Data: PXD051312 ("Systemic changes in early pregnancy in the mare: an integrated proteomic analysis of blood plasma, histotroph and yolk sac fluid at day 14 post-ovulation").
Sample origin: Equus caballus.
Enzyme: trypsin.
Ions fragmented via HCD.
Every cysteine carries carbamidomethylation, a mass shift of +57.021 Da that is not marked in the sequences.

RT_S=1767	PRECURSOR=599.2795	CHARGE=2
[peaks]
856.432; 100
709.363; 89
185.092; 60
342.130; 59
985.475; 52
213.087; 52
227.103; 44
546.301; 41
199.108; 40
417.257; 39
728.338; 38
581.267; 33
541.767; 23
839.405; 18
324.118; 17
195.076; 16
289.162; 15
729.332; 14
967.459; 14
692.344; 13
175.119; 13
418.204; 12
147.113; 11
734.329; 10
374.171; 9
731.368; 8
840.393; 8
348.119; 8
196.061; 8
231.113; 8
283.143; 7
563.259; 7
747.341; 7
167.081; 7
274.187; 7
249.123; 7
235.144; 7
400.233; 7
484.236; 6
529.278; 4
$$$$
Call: DPEFYENRK
Confidence: almost certain
Close rivals: none
Theoretical neutral mass: 1196.5462 Da | Matched intensity: 76% | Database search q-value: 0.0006 | Protein match: 3'-phosphoadenosine 5'-phosphosulfate synthase 2 (PAPSS2, A0A3Q2HJZ9) | Protein positions: 335-343 | Precursor neutral mass: 1196.544 Da | Peptide ends: one end was not made by the enzyme
Labelled peaks: 147.113: y1; 185.092: a2; 195.076: b2-H2O; 199.108: PE-CO internal; 213.087: b2; 227.103: PE internal; 324.118: b3-H2O; 342.130: b3; 374.171: PEF internal; 400.233: y3-NH3; 417.257: y3; 484.236: y7-H2O 2+; 529.278: y4-NH3; 541.767: y8 2+; 546.301: y4; 563.259: YENR internal; 709.363: y5; 839.405: y6-NH3; 856.432: y6; 967.459: y7-H2O; 985.475: y7